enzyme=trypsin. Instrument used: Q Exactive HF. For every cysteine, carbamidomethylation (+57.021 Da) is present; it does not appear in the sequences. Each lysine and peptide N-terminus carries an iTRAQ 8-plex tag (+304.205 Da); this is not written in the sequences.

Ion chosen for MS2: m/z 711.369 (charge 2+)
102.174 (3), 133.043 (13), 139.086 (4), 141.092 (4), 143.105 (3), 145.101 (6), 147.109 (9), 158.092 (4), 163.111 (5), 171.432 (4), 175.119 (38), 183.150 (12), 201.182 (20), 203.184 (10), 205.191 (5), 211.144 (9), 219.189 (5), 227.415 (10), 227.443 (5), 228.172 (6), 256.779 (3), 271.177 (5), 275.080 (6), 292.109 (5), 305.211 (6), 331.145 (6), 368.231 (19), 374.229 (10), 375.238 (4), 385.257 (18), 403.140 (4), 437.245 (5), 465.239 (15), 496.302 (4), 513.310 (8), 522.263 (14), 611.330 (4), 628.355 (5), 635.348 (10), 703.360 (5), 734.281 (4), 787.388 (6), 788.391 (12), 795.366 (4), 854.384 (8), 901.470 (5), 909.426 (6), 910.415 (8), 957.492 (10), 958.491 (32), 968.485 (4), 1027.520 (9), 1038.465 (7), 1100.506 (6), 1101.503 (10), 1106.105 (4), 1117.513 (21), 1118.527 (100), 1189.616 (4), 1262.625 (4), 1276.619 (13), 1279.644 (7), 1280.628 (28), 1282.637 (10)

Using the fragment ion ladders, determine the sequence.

Charge 2+ and m/z 711.369 put the neutral mass of the precursor at 1420.723 Da.

Reading from the C-terminal end, the y series starts at water plus a proton (19.018):
y1 175.119: +156.101 = R
y3 385.257: +210.138 = a gap that fits L/I + P (order open)
y4 513.310: +128.053 = Q
y6 787.388: +274.078 = a gap that fits C(+57.02) + N (order open)
y8 957.492: +170.104 = a gap that fits A + V, or G + L/I (order open)
The whole peptide (MH+) lies 464.24 above the last y ion, matching C(+57.02) with the terminal +304.21

b series read N-terminus first; origin at a proton (1.007):
b1 465.239: +464.232 = C(+57.02) with the terminal +304.21
b2 522.263: +57.024 = G
b3 635.348: +113.085 = L/I
b4 795.366: +160.018 = C(+57.02)
b5 909.426: +114.060 = N

So far the sequence reads CGLCNQ{210.138}R, with masses in place of the unread parts. L stands for leucine or isoleucine, which have the same mass.

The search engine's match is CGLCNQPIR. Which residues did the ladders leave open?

- PI: calculated 210.137, observed 210.138
Peptide mass: 1420.722 Da (calculated).

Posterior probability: 0.99
Assigned peaks: 175.119: y(1); 1117.513: b(7)-NH3; 368.231: y(3)-NH3; 385.257: y(3); 465.239: b(1); 522.263: b(2); 133.043: Imm-C(cam); 635.348: b(3); 957.492: y(8); 513.310: y(4); 331.145: GLC internal; 909.426: b(5); 787.388: y(6); 305.211: tag ion; 271.177: y(2)-NH3; 437.245: a(1); 795.366: b(4); 403.140: CNQ internal; 158.092: y(1)-NH3